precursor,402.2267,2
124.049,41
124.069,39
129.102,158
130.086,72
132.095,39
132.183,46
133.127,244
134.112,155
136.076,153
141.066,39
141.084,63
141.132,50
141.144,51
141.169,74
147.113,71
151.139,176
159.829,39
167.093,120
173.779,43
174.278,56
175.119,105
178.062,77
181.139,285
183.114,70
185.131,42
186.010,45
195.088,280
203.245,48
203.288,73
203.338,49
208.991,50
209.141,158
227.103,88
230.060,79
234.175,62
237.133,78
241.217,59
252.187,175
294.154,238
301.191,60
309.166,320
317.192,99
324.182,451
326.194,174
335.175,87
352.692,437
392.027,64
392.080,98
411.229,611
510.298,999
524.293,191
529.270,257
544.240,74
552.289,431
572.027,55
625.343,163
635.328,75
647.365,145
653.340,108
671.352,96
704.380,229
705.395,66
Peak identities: 181.139 is y1 +R[Label:13C(6)], 411.229 is y3 +TE, 510.298 is y4 +V, 324.182 is y5++ +H, 704.380 is y6 +G, 352.692 is y6++, 294.154 is b3 +VGH, 129.102 is a2
Best hit: VGHVTER[Label:13C(6)] (99%)
Modified residues: a heavy SILAC label on R7 | Order not fixed by the main ion series: T5-E6

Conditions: The origin of the sample is Homo sapiens. Sample conditions: strain: HEK293T; material: cells; extract: FLAG pull-down of PP7-tagged RNA. Digestion protease: trypsin. Note that the data were acquired on Orbitrap Fusion with HCD fragmentation.